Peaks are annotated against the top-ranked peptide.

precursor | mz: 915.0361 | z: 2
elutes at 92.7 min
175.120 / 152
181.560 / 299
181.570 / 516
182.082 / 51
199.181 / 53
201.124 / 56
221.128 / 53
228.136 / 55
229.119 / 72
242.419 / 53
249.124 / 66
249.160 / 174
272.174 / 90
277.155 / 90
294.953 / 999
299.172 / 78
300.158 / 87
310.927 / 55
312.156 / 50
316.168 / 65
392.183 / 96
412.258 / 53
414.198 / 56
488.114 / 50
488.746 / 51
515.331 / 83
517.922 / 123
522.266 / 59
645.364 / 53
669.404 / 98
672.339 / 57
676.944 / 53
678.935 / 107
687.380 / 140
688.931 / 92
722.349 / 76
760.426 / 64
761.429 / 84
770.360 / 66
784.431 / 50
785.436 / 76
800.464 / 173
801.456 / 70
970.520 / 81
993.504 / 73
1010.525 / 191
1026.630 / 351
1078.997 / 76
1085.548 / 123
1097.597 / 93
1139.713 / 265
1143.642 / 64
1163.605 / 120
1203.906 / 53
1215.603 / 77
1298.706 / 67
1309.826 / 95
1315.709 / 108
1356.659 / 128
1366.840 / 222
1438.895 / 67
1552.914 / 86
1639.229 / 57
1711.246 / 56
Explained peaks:
ion	m/z
y1+	175.12
y6+	687.38
y7+	800.46
y9+	1026.63
y10+	1139.71
y11+	1309.83
y12+	1366.84
y14+	1552.91
b2+	277.16
b3+	392.18
b6-H2O+	672.34
a2+	249.16
internal AGK(ac)	299.17
internal LDA	300.16
internal AGK(ac)I	412.26
internal DAGK(ac)	414.20
Top hit: YLDAGK(ac)ILLLQEAALR
Estimated probability: 99%
PTMs: acetylation on K6 | Mass error: +6.5 ppm | Residues the ladder does not order: Y1-L2, Q11-L15

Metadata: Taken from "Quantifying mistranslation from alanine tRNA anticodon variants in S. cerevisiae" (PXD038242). Material from Saccharomyces cerevisiae was analysed. Experimental condition: material: cells; medium: medium lacking leucine and uracil. The enzyme used for digestion was trypsin. Spectra from Orbitrap Eclipse, fragmentation method HCD.